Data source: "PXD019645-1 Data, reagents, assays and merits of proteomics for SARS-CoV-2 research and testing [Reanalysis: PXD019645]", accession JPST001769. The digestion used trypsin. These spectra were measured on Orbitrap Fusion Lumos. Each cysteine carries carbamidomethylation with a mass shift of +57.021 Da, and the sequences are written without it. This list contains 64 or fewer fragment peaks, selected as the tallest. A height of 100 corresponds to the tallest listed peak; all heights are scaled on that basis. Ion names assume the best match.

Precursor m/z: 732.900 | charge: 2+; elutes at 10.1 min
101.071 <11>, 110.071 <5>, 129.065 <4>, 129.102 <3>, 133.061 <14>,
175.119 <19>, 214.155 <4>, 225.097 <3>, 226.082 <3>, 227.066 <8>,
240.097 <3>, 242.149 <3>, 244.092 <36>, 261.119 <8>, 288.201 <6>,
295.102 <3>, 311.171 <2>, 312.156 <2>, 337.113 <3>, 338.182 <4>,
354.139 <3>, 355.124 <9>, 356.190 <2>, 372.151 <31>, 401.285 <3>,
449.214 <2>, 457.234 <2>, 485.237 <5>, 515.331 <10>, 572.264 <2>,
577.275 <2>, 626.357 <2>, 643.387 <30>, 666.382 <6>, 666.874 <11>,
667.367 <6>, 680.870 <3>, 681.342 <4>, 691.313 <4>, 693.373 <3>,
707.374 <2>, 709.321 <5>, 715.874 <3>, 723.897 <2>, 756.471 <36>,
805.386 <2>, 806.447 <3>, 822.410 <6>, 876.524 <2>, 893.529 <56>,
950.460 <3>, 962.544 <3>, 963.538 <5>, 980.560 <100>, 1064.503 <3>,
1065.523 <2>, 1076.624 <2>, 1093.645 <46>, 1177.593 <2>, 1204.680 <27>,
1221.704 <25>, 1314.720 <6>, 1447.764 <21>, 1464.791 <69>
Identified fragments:
immonium Q 101.07
immonium H 110.07
y1 175.12
internal-QL-CO 214.16
internal-SH 225.10
b2-H2O 226.08
b2-NH3 227.07
internal-QL 242.15
b2 244.09
y2 288.20
internal-LSH 338.18
b3-H2O 354.14
b3-NH3 355.12
internal-LQN 356.19
b3 372.15
y3 401.29
b4 485.24
y4 515.33
b5 572.26
y5-NH3 626.36
y5 643.39
y11-H2O²⁺ 666.38
y11-NH3²⁺ 666.87
b6-H2O 691.31
b6 709.32
prec-H2O²⁺ 723.90
y6 756.47
b7-NH3 805.39
b7 822.41
y7 893.53
b8 950.46
y8-H2O 962.54
y8-NH3 963.54
y8 980.56
b9 1064.50
y9-NH3 1076.62
y9 1093.65
b10 1177.59
y10-NH3 1204.68
y10 1221.70
prec 1464.79
Candidates:
1) DQQLSHLQNLIR: firm, 99%